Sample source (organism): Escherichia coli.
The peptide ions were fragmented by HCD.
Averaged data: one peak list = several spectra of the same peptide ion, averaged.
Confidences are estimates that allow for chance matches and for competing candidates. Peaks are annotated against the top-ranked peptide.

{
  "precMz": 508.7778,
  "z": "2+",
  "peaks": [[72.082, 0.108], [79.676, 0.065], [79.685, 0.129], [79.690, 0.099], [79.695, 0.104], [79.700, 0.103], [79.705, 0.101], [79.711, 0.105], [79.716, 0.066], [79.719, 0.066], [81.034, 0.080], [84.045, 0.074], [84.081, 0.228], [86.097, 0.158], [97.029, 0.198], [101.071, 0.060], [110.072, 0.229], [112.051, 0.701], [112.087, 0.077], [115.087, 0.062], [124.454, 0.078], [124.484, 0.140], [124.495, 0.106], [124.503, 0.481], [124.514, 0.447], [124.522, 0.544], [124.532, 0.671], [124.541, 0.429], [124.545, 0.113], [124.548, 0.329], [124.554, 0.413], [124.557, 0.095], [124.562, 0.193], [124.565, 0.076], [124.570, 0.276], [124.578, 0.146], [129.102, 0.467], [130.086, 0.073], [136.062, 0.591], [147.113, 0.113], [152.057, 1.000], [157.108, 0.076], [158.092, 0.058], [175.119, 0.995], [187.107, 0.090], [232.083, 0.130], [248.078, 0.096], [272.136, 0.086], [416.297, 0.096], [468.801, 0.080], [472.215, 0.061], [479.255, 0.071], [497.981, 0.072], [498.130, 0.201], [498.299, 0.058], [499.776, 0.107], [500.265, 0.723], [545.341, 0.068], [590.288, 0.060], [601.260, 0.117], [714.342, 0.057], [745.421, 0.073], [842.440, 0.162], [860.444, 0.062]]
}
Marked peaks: 175.12 is y1+, 416.30 is y3+, 545.34 is y4+, 745.42 is y6+, 860.44 is y7+, 272.14 is b2+, 472.22 is b4+, 601.26 is b5+, 714.34 is b6+, 842.44 is b7+, 157.11 is y1-H2O+, 158.09 is y1-NH3+, 499.78 is parent-H2O++, 500.27 is parent-NH3++, 84.05 is E-H2O immonium, 84.08 is K-NH3 immonium, 86.10 is L/I immonium, 112.09 is R-NH3 immonium
Shortlist:
#1 RDAEELKR	99%
PTMs: none | Elemental formula: C41H73N15O15 | Monoisotopic mass: 1015.5411 Da | Order not fixed by the main ion series: A3-E4